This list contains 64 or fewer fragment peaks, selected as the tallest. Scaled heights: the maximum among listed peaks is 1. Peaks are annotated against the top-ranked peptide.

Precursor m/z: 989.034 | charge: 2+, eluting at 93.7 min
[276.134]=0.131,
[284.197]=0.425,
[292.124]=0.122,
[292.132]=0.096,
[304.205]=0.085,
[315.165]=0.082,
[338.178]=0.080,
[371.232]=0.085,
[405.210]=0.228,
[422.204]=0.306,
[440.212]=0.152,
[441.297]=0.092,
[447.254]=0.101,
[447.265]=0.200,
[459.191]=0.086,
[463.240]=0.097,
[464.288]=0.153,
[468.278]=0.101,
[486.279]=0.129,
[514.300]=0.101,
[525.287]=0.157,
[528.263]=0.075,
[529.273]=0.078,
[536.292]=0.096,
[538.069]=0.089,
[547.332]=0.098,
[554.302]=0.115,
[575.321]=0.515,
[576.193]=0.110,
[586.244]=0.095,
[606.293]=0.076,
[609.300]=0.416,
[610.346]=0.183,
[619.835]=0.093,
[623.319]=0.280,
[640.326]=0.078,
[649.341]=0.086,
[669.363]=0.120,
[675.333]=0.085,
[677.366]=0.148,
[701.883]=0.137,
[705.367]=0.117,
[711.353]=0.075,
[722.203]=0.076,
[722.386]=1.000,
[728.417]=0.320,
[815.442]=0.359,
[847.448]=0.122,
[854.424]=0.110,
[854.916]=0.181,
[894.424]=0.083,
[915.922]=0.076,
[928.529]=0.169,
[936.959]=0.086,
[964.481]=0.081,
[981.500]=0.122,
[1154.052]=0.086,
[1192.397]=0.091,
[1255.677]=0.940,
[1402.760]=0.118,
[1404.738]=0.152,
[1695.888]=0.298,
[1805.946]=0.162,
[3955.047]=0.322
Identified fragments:
mz,ion
728.417,y6
815.442,y7 +S
928.529,y8 +L
1255.677,y11 +PET
1402.760,y12 +F
701.883,y12++
847.448,y14++ +YQ
284.197,b3 +AVI
447.265,b4 +Y
575.321,b5 +Q
722.386,b6 +F
371.232,y3-H2O
619.835,y11-NH3++
705.367,b6-NH3
276.134,int(QF)
Best candidate: AVIYQFPETLSPEILEK - 90%
PTMs: none
Formula: C93H145N19O28
Explained intensity: 43%
Bond coverage: 7 of 16
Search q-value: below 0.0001
Protein match: P25 protein (obr1, P30821)
Neutral mass: 1976.053 Da
Residues whose order the peaks leave open: A1-I3, P7-T9, P12-K17

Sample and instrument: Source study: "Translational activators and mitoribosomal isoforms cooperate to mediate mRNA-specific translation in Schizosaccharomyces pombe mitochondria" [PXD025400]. Source species: Schizosaccharomyces pombe 927. Recorded for this sample: material: mitochondria; extract: anti-cMyc immunoprecipitate. Proteins were cut into peptides with trypsin. Acquisition was done on timsTOF Pro.